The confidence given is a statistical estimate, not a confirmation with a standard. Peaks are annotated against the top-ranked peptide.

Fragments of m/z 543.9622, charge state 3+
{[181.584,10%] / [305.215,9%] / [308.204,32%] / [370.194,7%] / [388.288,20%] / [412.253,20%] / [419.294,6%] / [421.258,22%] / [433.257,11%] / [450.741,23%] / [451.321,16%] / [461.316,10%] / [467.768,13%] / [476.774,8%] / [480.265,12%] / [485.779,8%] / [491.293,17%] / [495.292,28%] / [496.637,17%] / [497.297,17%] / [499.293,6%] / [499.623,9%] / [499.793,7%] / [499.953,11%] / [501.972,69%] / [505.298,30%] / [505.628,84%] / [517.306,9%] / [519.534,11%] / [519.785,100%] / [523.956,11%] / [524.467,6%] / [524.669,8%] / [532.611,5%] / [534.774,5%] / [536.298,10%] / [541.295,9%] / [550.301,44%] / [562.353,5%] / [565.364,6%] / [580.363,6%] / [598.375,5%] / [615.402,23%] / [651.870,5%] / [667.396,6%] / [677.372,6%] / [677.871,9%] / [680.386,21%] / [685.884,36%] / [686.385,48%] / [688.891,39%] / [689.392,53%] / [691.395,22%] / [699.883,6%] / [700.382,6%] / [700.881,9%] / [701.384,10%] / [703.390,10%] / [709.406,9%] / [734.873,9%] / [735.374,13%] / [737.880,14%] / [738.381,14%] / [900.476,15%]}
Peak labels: 305.215 (cleaved tag), 412.253 (b4-H3PO4++), 433.257 (y4++), 451.321 (y1+), 461.316 (b1+), 467.768 (y5-H3PO4++), 476.774 (b5-H3PO4++), 536.298 (y6-H3PO4++), 541.295 (b6-H3PO4++), 562.353 (y2-H2O+), 580.363 (y2+), 598.375 (b2+), 667.396 (b3-H3PO4+), 691.395 (y3-H2O+), 709.406 (y3+)
Leading candidate: [+304.2071]-RHS[+79.9663]REEK[+304.2071] [90%]
PTMs: a TMTpro tag on the N-terminus, phosphorylation on S3 and a TMTpro tag on K7
Theoretical neutral mass: 1628.8645 Da
Order not fixed by the main ion series: none

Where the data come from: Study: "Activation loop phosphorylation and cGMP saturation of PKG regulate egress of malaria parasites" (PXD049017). Species sampled: Plasmodium falciparum 3D7. Experimental condition: strain: 3D7; material: schizonts; treatment: compound 2 for 2 h then washout for 15 min; extract: phosphopeptides (SMOAC TiO2 and Fe-NTA), high pH reversed-phase fraction; tmt mix: PKG-GFP control, pkg T695A and pkg T695E lines (rapamycin treated), 3 biological x 2 technical replicates; fraction: 4. Digestion protease: trypsin. The instrument in this experiment was Orbitrap Eclipse; ions were fragmented by CID.